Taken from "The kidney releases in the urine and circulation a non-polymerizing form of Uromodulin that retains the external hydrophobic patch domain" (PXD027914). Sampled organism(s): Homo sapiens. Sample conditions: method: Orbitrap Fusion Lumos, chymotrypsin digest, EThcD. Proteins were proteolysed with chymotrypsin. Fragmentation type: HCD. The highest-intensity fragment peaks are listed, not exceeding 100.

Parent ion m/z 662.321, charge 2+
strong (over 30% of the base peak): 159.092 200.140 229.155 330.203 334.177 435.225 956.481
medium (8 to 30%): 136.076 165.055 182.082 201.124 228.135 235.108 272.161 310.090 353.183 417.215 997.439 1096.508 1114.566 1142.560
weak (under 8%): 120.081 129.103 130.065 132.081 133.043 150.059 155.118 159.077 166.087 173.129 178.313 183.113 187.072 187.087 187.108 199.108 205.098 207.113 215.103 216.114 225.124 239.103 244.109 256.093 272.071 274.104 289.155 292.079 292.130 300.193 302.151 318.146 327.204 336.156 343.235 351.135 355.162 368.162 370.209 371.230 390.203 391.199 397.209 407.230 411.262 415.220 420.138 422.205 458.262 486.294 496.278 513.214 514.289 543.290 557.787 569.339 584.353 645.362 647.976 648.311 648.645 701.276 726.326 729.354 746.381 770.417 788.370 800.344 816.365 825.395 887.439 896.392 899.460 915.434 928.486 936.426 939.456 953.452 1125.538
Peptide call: NLVTRADEGWY
Estimated probability: 99%
Formula: C59H86N16O19
Matched intensity: 33%
Backbone bonds with an ion: 8 of 10
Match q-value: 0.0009
Source protein: Polymeric immunoglobulin receptor (PIGR, P01833)
Species: Homo sapiens
Stretches of unproven order: N1-L2, A6-D7
Fragment ions: 182.082 y1, 368.162 y2, 896.392 y7, 997.439 y8, 1096.508 y9, 228.135 b2, 327.204 b3, 584.353 b5, 770.417 b7, 899.460 b8, 956.481 b9, 1142.560 b10, 939.456 b9-17, 1125.538 b10-17, 200.140 a2, 928.486 a9, 1114.566 a10, 136.076 Y immonium, 159.092 W immonium